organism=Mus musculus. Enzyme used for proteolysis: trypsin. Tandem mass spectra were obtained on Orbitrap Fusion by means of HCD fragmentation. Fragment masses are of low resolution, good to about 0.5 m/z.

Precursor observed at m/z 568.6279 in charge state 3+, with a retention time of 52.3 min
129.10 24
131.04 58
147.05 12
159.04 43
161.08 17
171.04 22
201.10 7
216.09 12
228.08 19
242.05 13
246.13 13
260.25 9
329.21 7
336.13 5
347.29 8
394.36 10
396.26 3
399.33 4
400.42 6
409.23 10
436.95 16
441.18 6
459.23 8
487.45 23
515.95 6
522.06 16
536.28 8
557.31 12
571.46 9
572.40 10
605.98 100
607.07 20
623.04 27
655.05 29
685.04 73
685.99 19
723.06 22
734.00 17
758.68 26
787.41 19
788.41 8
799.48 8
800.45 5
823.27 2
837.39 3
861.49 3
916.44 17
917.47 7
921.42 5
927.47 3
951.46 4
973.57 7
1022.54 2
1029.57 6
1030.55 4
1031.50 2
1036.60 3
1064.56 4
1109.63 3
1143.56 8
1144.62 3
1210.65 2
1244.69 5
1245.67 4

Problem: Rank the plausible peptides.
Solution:
1) STASLTNLEHQIYAR, 99%

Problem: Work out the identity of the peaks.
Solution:
y(2): 246.13
y(3): 409.23
y(4): 522.06
y(6): 787.41
y(6)++: 394.36
y(7): 916.44
y(8): 1029.57
y(9): 1143.56
y(9)++: 572.40
y(10): 1244.69
y(10)++: 623.04
y(12)++: 723.06
y(13)++: 758.68
b(3): 260.25
b(4): 347.29
y(2)-H2O: 228.08
b(2)-H2O: 171.04
b(3)-H2O: 242.05
a(2): 161.08
y(8) 13C: 1030.55
y(9) 13C: 1144.62
y(10) 13C: 1245.67